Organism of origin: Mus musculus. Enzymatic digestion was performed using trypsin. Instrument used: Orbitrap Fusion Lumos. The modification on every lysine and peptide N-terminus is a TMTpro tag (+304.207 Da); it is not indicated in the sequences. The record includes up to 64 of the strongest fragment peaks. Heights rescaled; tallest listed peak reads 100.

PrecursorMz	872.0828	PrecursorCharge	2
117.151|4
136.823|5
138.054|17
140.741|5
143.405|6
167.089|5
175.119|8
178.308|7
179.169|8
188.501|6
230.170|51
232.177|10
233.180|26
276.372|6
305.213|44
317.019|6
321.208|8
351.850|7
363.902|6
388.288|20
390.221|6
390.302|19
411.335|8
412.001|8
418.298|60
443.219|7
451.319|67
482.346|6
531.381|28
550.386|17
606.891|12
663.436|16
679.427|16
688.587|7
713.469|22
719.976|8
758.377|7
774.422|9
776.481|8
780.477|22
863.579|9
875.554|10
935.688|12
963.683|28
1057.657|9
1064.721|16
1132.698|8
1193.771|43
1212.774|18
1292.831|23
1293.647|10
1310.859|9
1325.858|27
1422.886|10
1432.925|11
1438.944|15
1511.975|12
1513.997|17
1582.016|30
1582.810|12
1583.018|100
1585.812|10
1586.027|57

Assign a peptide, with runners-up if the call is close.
{"IIKTEVK": "99%"}

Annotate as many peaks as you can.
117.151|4 unknown
136.823|5 unknown
138.054|17 unknown
140.741|5 unknown
143.405|6 unknown
167.089|5 unknown
175.119|8 unknown
178.308|7 unknown
179.169|8 unknown
188.501|6 unknown
230.170|51 unknown
232.177|10 unknown
233.180|26 unknown
276.372|6 unknown
305.213|44 tag ion
317.019|6 unknown
321.208|8 unknown
351.850|7 unknown
363.902|6 unknown
388.288|20 unknown
390.221|6 unknown
390.302|19 a1
411.335|8 unknown
412.001|8 unknown
418.298|60 b1
443.219|7 unknown
451.319|67 y1
482.346|6 unknown
531.381|28 b2
550.386|17 y2
606.891|12 y5++
663.436|16 y6++
679.427|16 y3
688.587|7 unknown
713.469|22 unknown
719.976|8 unknown
758.377|7 unknown
774.422|9 unknown
776.481|8 int. IKTE
780.477|22 y4
863.579|9 unknown
875.554|10 unknown
935.688|12 a3
963.683|28 b3
1057.657|9 unknown
1064.721|16 b4
1132.698|8 unknown
1193.771|43 b5
1212.774|18 y5
1292.831|23 b6
1293.647|10 unknown
1310.859|9 unknown
1325.858|27 y6
1422.886|10 unknown
1432.925|11 unknown
1438.944|15 unknown
1511.975|12 unknown
1513.997|17 unknown
1582.016|30 unknown
1582.810|12 unknown
1583.018|100 unknown
1585.812|10 unknown
1586.027|57 unknown

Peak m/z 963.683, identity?
The signal at m/z 963.683 is annotated b3: the first 3 residues (IIK), charge 1+.